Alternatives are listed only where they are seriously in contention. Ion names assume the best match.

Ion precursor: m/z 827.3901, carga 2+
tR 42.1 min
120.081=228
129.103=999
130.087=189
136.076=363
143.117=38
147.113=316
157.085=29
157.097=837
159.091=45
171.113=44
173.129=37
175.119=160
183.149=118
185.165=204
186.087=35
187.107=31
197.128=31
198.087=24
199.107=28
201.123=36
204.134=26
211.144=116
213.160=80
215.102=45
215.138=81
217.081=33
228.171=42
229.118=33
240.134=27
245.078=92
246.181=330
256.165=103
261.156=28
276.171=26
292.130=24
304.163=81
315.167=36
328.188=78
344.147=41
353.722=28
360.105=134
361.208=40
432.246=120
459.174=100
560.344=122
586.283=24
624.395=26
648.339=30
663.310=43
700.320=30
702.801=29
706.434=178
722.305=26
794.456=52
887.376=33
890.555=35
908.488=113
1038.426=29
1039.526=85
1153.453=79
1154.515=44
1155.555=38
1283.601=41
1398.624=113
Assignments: 147.113 = y1 | 246.181 = y2 | 361.208 = y3 | 432.246 = y4 | 560.344 = y5 | 908.488 = y8 | 1039.526 = y9 | 1283.601 = y11 | 1398.624 = y12 | 157.097 = b1 | 256.165 = b2 | 130.087 = y1-NH3 | 129.103 = a1 | 228.171 = a2 | 187.107 = internal VD-CO | 215.102 = internal VD | 217.081 = internal DE-CO | 245.078 = internal DE | 276.171 = internal FK | 315.167 = internal KAD | 344.147 = internal VDE | 360.105 = internal DED | 459.174 = internal VDED | 120.081 = imm(F)
Putative peptide: [+43.0058]-LVDEDMNSFKADVK
Match confidence: firm, 99%
Other possibilities: none in contention
Formula: C70H112N18O26S | Monoisotopic mass: 1652.7716 Da | Share of listed intensity explained: 63% | Cleavages seen: 10 of 13

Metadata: Source species: Homo sapiens. Recorded for this sample: material: lung tissue; clinical group: lung squamous cell carcinoma tumor; method: label-free LC-MS/MS, Q Exactive, basic reversed-phase fractionation; fraction: bRPLC fraction 07. Proteolysis: trypsin. The peptide ions were fragmented by HCD.